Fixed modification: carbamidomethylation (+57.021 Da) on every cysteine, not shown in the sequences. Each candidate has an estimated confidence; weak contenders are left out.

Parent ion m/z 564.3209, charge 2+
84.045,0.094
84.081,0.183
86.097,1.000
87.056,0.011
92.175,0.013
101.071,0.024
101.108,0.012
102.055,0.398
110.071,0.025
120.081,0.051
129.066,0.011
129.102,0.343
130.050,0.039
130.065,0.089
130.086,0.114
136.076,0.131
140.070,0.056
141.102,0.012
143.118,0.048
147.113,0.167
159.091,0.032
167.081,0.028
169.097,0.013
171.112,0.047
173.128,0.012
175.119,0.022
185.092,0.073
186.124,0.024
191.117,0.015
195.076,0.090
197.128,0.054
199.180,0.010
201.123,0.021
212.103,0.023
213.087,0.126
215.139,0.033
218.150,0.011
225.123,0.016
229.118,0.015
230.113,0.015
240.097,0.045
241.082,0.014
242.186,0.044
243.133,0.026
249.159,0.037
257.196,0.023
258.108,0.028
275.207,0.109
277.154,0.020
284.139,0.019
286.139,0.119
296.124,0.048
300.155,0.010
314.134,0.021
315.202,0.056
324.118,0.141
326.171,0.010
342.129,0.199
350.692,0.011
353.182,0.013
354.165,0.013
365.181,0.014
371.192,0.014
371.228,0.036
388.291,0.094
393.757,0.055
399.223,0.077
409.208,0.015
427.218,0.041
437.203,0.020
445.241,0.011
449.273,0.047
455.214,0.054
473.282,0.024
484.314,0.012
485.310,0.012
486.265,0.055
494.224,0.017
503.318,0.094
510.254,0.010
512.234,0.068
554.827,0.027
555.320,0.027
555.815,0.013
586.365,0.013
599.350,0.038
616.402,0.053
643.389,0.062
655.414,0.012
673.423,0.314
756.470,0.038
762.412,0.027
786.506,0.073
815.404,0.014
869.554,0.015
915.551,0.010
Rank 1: [-17.0265]-QTELGLDLKK
Confidence: confident
Elemental formula: C50H86N12O17 | Monoisotopic mass: 1126.6234 Da | Explained intensity: 75% | Backbone bonds with an ion: 8 of 9 | Protein match: Peptidyl-prolyl cis-trans isomerase (fkpA, B6EPR0) | Species: Aliivibrio salmonicida | Residues the ladder does not order: Q1-T2
Ion assignments:
m/z 84.045: a1
m/z 84.081: Imm-K-NH3
m/z 86.097: Imm-L/I
m/z 101.071: Imm-Q
m/z 101.108: Imm-K
m/z 102.055: Imm-E
m/z 129.102: y1-H2O
m/z 130.086: y1-NH3
m/z 143.118: int(LG-CO)
m/z 147.113: y1
m/z 171.112: int(LG)
m/z 185.092: a2
m/z 195.076: b2-H2O
m/z 201.123: int(LD-CO)
m/z 213.087: b2
m/z 215.139: int(EL-CO)
m/z 225.123: int(EL-H2O)
m/z 229.118: int(LD)
m/z 242.186: int(LK)
m/z 243.133: int(EL)
m/z 257.196: y2-H2O
m/z 275.207: y2
m/z 286.139: int(GLD)
m/z 300.155: int(ELG)
m/z 314.134: a3
m/z 324.118: b3-H2O
m/z 342.129: b3
m/z 388.291: y3
m/z 393.757: y7(2+)
m/z 399.223: int(LGLD)
m/z 427.218: a4
m/z 437.203: b4-H2O
m/z 449.273: y8-H2O(2+)
m/z 455.214: b4
m/z 485.310: y4-H2O
m/z 494.224: b5-H2O
m/z 503.318: y4
m/z 512.234: b5
m/z 616.402: y5
m/z 655.414: y6-H2O
m/z 673.423: y6
m/z 786.506: y7
m/z 915.551: y8
Looks chimeric with: KSTQPWSIYLGNPAK [z=3] - y2 218.150, y3 315.202, b4 445.241, y5 486.265, y6 599.350, y7 762.412, b7 815.404

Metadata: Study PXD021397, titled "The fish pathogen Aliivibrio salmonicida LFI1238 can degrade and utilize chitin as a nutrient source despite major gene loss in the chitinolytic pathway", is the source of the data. organism=Aliivibrio salmonicida LFI1238. The sample: strain: LFI1238; medium: minimal medium with 1% beta-chitin as sole carbon source; time: mid-exponential phase. Digest: trypsin. MS2 spectra: HCD, acquired on Q Exactive.